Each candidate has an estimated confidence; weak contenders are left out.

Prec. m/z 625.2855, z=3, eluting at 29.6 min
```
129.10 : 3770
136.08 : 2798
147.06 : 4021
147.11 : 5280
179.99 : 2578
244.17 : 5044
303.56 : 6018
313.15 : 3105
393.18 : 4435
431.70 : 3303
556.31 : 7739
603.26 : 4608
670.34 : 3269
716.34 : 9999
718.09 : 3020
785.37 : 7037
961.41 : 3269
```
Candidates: {"SM(+15.99)RPDLC(+71.04)AQDNPTNPK": "probable, 95%"}
Modified residues: oxidation on M2 and propionamide on C7 | Molecular formula: C75H124N24O28S2 | Precursor mass error: -6.0 ppm | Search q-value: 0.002 | Taxon: Bos taurus | Precursor neutral mass: 1872.835 Da
Assigned peaks: y1 at 147.11 | y2 at 244.17 | y5 at 556.31 | y6 at 670.34 | y7 at 785.37 | b5 at 603.26 | b6 at 716.34 | b8 at 961.41 | y1-H2O at 129.10 | internal NPT at 313.15

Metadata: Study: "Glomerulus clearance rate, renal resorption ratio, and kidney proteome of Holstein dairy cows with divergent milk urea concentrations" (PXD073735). Sample origin: Bos taurus. Sample details: strain: German Holstein; material: kidney cortex and medulla; medium: total mixed ration, 15% crude protein. Proteins were cut into peptides with trypsin. Measured on Q Exactive HF.